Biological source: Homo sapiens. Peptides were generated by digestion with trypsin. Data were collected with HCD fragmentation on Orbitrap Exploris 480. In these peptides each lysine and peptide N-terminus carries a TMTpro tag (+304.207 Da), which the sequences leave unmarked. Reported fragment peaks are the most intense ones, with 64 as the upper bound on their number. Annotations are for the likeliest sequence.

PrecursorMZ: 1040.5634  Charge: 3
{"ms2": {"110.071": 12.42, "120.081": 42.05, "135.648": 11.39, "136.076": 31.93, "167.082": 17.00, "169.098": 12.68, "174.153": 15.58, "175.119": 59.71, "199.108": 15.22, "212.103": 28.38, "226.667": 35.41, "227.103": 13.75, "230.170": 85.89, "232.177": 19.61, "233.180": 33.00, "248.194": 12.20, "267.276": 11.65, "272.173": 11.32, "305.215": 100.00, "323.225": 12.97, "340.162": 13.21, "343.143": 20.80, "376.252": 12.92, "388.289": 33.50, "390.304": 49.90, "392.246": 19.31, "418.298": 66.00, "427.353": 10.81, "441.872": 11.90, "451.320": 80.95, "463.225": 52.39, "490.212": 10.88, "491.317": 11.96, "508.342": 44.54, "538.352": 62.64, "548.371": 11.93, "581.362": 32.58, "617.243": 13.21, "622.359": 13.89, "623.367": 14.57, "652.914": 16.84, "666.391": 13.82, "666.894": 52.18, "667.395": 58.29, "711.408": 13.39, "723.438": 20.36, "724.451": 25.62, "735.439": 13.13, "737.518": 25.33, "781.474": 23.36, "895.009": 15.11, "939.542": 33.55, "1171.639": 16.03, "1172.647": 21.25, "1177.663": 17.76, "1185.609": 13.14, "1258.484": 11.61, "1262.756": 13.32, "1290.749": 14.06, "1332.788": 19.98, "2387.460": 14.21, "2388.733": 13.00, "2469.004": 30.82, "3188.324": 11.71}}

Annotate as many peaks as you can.
| m/z | ion |
|---|---|
| 451.320 | y(1) |
| 538.352 | y(2) |
| 724.451 | y(4) |
| 781.474 | y(5) |
| 939.542 | y(7) |
| 1185.609 | y(9) |
| 418.298 | b(1) |
| 581.362 | b(2) |
| 1332.788 | b(6) |
| 666.894 | b(6)++ |
| 723.438 | b(7)++ |
| 390.304 | a(1) |
| 343.143 | PNM internal |
| 490.212 | PNMF internal |
| 120.081 | imm F |
| 136.076 | imm Y |
| 305.215 | tag ion |
| 667.395 | b(6)++ isotope |

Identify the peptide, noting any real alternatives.
1) IYFGKDIPNMFMDSAGSVSK [very high, 99%]

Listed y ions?
y1, y2, y4, y5, y7 and y9.

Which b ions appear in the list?
b1, b2, b6 and b7.